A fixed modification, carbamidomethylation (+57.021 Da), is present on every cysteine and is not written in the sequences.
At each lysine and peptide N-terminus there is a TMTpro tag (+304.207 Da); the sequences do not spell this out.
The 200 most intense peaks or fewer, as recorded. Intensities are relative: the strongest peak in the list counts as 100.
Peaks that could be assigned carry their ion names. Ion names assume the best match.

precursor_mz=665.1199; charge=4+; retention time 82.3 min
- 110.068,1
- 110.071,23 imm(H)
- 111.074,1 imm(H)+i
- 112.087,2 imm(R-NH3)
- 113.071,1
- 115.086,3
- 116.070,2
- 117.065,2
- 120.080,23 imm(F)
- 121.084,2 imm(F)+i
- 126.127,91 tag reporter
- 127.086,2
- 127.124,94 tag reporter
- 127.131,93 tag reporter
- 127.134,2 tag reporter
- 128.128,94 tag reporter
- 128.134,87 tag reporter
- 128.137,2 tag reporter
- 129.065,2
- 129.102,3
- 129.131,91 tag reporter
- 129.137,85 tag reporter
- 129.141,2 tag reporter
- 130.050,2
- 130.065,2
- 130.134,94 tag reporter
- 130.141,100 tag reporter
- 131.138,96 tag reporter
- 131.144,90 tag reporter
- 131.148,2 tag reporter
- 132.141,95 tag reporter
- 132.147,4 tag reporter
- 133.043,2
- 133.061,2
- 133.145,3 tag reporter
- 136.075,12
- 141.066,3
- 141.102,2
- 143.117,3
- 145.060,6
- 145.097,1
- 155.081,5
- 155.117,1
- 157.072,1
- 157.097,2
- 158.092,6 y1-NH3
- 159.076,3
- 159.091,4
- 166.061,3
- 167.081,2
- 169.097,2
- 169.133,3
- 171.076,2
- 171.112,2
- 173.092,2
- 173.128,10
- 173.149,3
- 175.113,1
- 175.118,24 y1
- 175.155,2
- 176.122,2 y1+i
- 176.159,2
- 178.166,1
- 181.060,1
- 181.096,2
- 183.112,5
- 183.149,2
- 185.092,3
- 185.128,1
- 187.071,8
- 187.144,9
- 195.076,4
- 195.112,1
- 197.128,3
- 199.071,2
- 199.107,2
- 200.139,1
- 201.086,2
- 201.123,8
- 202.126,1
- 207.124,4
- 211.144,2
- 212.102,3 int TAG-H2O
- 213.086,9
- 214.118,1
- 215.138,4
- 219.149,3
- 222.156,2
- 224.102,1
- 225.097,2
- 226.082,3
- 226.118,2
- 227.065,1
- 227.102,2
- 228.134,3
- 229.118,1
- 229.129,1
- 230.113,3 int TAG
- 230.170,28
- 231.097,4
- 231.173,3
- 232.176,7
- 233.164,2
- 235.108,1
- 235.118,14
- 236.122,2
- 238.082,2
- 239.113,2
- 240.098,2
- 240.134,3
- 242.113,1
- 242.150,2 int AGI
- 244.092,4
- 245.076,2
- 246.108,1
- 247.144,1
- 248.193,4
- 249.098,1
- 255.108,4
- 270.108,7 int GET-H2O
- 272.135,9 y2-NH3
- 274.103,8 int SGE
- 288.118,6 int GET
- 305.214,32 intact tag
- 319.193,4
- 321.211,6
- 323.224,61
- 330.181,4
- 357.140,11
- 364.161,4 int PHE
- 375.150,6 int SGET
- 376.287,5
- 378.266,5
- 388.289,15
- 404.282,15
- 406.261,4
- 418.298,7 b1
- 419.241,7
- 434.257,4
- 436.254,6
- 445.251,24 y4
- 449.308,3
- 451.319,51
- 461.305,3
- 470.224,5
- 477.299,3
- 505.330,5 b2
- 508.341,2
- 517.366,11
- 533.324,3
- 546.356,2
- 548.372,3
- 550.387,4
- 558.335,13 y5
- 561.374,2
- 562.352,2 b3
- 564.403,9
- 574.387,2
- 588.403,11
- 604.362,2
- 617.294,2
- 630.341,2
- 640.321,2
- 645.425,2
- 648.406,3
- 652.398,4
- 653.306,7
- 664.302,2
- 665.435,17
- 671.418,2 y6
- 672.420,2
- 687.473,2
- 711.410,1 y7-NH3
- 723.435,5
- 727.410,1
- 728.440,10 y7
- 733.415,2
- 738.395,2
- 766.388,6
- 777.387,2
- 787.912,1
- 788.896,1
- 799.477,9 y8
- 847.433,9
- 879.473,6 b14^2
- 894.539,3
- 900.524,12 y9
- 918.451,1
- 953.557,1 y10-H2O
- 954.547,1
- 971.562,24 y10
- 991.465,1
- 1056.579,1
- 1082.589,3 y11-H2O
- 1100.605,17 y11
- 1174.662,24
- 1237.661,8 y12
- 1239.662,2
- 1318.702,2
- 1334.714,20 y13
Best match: ISGETIFVTAPHEATAGIIGVNR (confidence 99%)
Calculated mass: 2656.4509 Da
Mass error: -0.2 ppm
Share of listed intensity explained: 69%
Bond coverage: 14 of 22
Neutral mass: 2656.450 Da
Stretches of unproven order: E4-A10, G20-N22

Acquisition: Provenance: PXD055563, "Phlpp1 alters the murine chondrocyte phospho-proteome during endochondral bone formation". The sample analysed here came from Mus musculus. Digested with trypsin. Instrument: Orbitrap Fusion Lumos.